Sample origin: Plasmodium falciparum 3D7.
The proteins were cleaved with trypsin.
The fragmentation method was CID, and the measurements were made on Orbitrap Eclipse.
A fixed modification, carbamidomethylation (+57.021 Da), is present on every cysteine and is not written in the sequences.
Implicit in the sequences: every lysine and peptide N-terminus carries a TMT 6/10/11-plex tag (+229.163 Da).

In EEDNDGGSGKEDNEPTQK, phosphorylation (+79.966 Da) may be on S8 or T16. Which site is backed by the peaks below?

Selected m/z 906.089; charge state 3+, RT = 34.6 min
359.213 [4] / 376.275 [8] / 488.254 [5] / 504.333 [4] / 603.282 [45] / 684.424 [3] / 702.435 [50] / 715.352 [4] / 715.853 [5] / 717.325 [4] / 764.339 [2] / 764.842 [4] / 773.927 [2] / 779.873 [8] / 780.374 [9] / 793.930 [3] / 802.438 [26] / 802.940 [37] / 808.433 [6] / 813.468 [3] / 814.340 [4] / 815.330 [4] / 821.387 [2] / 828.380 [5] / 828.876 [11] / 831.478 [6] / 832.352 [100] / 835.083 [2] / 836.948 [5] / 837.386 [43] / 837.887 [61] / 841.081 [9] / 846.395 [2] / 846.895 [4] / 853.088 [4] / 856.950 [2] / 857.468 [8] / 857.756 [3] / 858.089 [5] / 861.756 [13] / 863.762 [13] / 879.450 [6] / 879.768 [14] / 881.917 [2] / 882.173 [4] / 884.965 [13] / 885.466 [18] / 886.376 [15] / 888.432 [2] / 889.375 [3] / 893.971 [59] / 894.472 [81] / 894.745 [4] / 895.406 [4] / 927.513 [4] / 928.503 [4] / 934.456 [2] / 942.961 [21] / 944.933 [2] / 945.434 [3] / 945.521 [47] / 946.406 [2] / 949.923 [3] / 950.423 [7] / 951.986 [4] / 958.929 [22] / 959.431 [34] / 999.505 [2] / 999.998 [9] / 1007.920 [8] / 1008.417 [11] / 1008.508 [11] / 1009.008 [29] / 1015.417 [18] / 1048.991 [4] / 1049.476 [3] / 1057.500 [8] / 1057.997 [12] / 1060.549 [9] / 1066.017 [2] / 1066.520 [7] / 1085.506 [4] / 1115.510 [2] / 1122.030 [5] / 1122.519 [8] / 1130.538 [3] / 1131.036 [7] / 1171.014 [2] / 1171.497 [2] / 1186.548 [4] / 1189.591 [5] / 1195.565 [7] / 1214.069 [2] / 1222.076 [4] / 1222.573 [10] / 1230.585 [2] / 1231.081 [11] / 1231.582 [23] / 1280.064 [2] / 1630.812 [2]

With the modification at S8, the peptide reads EEDNDGGS(+79.97)GKEDNEPTQK. When tested against y4 at 702.435, y10++ at 802.438 and y6 at 945.521, the placement at S8 holds and the placement at T16 does not.

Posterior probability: 99%
Fragment ions:
b5: 832.352
y13-H3PO4++ 13C: 894.472
b12-H3PO4++ 13C: 837.887
y13-H3PO4++: 893.971
y4: 702.435
y6: 945.521
b3: 603.282
b12-H3PO4++: 837.386
y10++ 13C: 802.940
b14-H3PO4++ 13C: 959.431
y10++: 802.438
b14-H3PO4++: 958.929
y13++: 942.961
b8-H3PO4: 1015.417
b12++: 886.376
y15++ 13C: 1057.997
y15-H3PO4++: 1008.508
b14++ 13C: 1008.417
y7: 1060.549
b11-H3PO4++ 13C: 780.374
y1: 376.275
y15++: 1057.500
b14++: 1007.920
b11-H3PO4++: 779.873
y17-H3PO4++ 13C: 1131.036
y5: 831.478
b2: 488.254
y8: 1189.591
y11-H3PO4++: 836.948
b10-H3PO4++ 13C: 715.853
b10-H3PO4++: 715.352
b4: 717.325
b1: 359.213
b5-H2O: 814.340
b5-NH3: 815.330
b10++ 13C: 764.842
y2: 504.333
y6-H2O: 927.513
b6: 889.375
y4-H2O: 684.424
y17-H3PO4++: 1130.538
y5-H2O: 813.468
y10-NH3++: 793.930
b10++: 764.339
y16-H3PO4++: 1066.017
y9++: 773.927